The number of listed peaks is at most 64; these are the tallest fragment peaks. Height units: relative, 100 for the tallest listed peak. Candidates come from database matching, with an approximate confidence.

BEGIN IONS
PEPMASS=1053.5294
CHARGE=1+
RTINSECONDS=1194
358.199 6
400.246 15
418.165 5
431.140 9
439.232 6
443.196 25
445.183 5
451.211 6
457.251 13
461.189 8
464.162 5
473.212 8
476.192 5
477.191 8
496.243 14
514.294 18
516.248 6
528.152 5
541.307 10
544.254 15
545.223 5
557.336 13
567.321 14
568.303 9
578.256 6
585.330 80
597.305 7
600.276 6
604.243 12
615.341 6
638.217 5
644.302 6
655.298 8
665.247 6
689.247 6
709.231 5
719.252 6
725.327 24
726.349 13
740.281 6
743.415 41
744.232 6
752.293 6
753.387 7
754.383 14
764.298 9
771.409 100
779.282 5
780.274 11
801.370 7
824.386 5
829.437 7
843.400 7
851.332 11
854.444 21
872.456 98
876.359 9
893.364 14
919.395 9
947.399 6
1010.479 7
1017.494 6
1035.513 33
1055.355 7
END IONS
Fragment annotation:
824.386 y8
514.294 b6
585.330 b7 +A
771.409 b8 +W
872.456 b9 +T
567.321 b7-H2O
568.303 b7-NH3
754.383 b8-NH3
854.444 b9-H2O
557.336 a7
743.415 a8
1035.513 prec-H2O
Peptide matches:
1) KTVAGGAWTY 99%
Modifications: none; Formula: C49H72N12O14; Calculated mass: 1052.5291 Da; Share of listed intensity explained: 51%; Backbone bonds with an ion: 5 of 9; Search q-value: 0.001; Source protein: Large ribosomal subunit protein eL43 (RPL37A, P61513); Position in protein: 62-71; Residues whose order the peaks leave open: K1-T2, V3-G6

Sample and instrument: In terms of species, the sample is from Homo sapiens. Sample details: material: pleural effusion cells; clinical group: epithelioid malignant pleural mesothelioma; extract: HLA class I peptides (W6/32 immunoprecipitation). Protease digestion: not performed. Instrument used: Bruker Daltonics timsTOF series.